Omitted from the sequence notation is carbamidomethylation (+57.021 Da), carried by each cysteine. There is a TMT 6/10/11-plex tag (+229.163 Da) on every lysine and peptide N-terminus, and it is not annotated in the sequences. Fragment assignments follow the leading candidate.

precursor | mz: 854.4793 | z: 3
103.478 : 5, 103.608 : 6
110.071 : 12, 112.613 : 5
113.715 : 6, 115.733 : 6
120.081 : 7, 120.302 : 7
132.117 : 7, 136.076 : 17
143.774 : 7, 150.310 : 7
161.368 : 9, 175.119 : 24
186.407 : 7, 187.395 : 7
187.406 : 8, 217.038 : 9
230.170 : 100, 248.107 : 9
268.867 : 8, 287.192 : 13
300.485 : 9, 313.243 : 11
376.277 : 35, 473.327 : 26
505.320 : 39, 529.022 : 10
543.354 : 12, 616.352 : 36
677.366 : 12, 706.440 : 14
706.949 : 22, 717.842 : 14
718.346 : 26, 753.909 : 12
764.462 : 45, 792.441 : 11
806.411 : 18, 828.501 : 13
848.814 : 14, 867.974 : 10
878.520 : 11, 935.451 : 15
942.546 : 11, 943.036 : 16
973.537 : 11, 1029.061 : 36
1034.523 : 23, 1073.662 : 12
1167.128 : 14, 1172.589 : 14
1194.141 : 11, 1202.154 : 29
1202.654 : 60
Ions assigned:
  376.277 y1 +K
  505.320 y2 +E
  677.366 y4 +GD
  806.411 y5 +E
  935.451 y6 +E
  1034.523 y7 +V
  753.909 y9^2 +KD
  973.537 y13^2
  287.192 b1 +G
  616.352 b4 +SLE
  828.501 b6 +VL
  942.546 b7 +N
  706.949 b9^2 +LK
  764.462 b10^2 +D
  878.520 b12^2 +VE
  943.036 b13^2 +E
  1029.061 b15^2 +GD
  848.814 precursor-NH3^3
  230.170 cleaved tag
Call: GSLEVLNLKDVEEGDEK (99%)
Modified residues: only the fixed ones
Chemical formula: C103[13C]12H192N23[15N]3O38
Mass error: -1.7 ppm
Cleavages seen: 12 of 16
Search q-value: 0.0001
Observed mass: 2560.416 Da
Residues whose order the peaks leave open: S2-E4, V5-L6, G14-D15

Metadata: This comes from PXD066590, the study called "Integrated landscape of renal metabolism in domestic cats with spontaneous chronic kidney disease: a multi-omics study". The material is from Felis catus. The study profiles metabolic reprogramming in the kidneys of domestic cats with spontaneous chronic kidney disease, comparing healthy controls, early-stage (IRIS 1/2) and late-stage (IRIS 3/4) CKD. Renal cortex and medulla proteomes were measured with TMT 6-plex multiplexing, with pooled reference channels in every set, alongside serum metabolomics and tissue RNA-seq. Conditions of this sample: material: kidney medulla. Cleavage enzyme: trypsin. Instrument for these spectra: Orbitrap Fusion Lumos.